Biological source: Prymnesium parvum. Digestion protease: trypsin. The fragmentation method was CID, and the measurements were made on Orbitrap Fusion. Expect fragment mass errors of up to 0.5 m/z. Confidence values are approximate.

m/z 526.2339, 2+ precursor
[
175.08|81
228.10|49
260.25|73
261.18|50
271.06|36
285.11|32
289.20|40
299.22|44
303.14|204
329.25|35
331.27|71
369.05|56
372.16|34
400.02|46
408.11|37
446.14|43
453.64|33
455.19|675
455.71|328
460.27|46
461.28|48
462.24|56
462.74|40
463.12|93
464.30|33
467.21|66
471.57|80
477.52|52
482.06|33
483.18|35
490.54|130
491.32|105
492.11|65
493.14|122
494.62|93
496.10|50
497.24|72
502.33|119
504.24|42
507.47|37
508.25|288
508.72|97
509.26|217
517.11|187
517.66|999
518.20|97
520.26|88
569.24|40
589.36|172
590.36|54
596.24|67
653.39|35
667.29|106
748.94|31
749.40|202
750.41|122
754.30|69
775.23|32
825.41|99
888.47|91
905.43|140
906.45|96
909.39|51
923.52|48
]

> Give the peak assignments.
m/z 260.25: y2
m/z 331.27: y3
m/z 502.33: y5
m/z 589.36: y6
m/z 749.40: y7
m/z 909.39: y8
m/z 455.19: y8 2+
m/z 303.14: b3
m/z 463.12: b4
m/z 905.43: b9
m/z 285.11: b3-H2O
m/z 775.23: b8-NH3
m/z 517.66: parent-H2O 2+
m/z 464.30: b4 iso1
m/z 590.36: y6 iso1
m/z 750.41: y7 iso1
m/z 906.45: b9 iso1

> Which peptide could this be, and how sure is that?
AAC(+57.02)C(+57.02)SGNAIK
Match confidence: 0.99
Also possible: -

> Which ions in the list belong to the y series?
y2, y3, y5, y6, y7 and y8.

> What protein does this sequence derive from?
WD repeat-containing protein 19 (AB1Y20_000539, A0AB34K5M1), residues 282 to 291.

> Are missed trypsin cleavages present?
There are none.